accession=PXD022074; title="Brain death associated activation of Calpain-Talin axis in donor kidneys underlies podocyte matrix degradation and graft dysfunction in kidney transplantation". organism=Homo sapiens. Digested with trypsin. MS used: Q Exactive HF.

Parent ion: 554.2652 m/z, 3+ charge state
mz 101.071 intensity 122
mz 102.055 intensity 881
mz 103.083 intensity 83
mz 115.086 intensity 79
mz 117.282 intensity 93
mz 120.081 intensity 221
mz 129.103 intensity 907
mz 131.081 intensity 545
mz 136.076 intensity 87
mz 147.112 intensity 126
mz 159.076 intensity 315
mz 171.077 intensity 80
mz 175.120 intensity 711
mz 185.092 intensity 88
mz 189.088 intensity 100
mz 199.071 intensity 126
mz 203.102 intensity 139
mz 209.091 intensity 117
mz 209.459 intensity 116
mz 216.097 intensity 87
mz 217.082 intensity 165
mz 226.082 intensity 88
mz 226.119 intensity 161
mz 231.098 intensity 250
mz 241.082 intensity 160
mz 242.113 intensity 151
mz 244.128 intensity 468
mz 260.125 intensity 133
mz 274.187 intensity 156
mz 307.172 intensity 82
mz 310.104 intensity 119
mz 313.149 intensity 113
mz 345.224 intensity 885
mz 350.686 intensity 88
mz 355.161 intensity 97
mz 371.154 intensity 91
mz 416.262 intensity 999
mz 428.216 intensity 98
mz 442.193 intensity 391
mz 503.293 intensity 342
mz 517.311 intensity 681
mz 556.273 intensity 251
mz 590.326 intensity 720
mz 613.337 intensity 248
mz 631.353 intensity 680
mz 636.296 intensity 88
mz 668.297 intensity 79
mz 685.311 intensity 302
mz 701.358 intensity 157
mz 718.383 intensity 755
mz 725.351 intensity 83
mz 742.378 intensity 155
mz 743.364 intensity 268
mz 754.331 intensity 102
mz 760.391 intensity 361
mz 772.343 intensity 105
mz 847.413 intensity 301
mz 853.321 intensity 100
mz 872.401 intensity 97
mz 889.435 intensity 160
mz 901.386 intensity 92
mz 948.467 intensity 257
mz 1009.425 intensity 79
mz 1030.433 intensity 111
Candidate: KDPSQESEENTAAVR
Confidence in the match: very strong
Matched intensity: 57% | Bond coverage: 12 of 14 | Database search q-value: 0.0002 | Measured neutral mass: 1659.774 Da | Order taken from the database: K1-D2, P3-S4
Peaks accounted for:
mz 101.071 intensity 122 "imm Q"
mz 102.055 intensity 881 "imm E"
mz 103.083 intensity 83 "unknown"
mz 115.086 intensity 79 "unknown"
mz 117.282 intensity 93 "unknown"
mz 120.081 intensity 221 "unknown"
mz 129.103 intensity 907 "unknown"
mz 131.081 intensity 545 "unknown"
mz 136.076 intensity 87 "unknown"
mz 147.112 intensity 126 "unknown"
mz 159.076 intensity 315 "unknown"
mz 171.077 intensity 80 "unknown"
mz 175.120 intensity 711 "y1"
mz 185.092 intensity 88 "PS internal"
mz 189.088 intensity 100 "ES-CO internal"
mz 199.071 intensity 126 "ES-H2O internal"
mz 203.102 intensity 139 "unknown"
mz 209.091 intensity 117 "unknown"
mz 209.459 intensity 116 "unknown"
mz 216.097 intensity 87 "SQ internal"
mz 217.082 intensity 165 "ES internal"
mz 226.082 intensity 88 "unknown"
mz 226.119 intensity 161 "b2-H2O"
mz 231.098 intensity 250 "unknown"
mz 241.082 intensity 160 "unknown"
mz 242.113 intensity 151 "unknown"
mz 244.128 intensity 468 "b2"
mz 260.125 intensity 133 "unknown"
mz 274.187 intensity 156 "y2"
mz 307.172 intensity 82 "y6-H2O++"
mz 310.104 intensity 119 "unknown"
mz 313.149 intensity 113 "PSQ internal"
mz 345.224 intensity 885 "y3"
mz 350.686 intensity 88 "unknown"
mz 355.161 intensity 97 "unknown"
mz 371.154 intensity 91 "unknown"
mz 416.262 intensity 999 "y4"
mz 428.216 intensity 98 "b4"
mz 442.193 intensity 391 "b8-H2O++"
mz 503.293 intensity 342 "unknown"
mz 517.311 intensity 681 "y5"
mz 556.273 intensity 251 "b5"
mz 590.326 intensity 720 "unknown"
mz 613.337 intensity 248 "y6-H2O"
mz 631.353 intensity 680 "y6"
mz 636.296 intensity 88 "unknown"
mz 668.297 intensity 79 "b6-NH3"
mz 685.311 intensity 302 "b6"
mz 701.358 intensity 157 "unknown"
mz 718.383 intensity 755 "unknown"
mz 725.351 intensity 83 "unknown"
mz 742.378 intensity 155 "y7-H2O"
mz 743.364 intensity 268 "y7-NH3"
mz 754.331 intensity 102 "b7-H2O"
mz 760.391 intensity 361 "y7"
mz 772.343 intensity 105 "b7"
mz 847.413 intensity 301 "unknown"
mz 853.321 intensity 100 "unknown"
mz 872.401 intensity 97 "y8-NH3"
mz 889.435 intensity 160 "y8"
mz 901.386 intensity 92 "b8"
mz 948.467 intensity 257 "unknown"
mz 1009.425 intensity 79 "unknown"
mz 1030.433 intensity 111 "b9"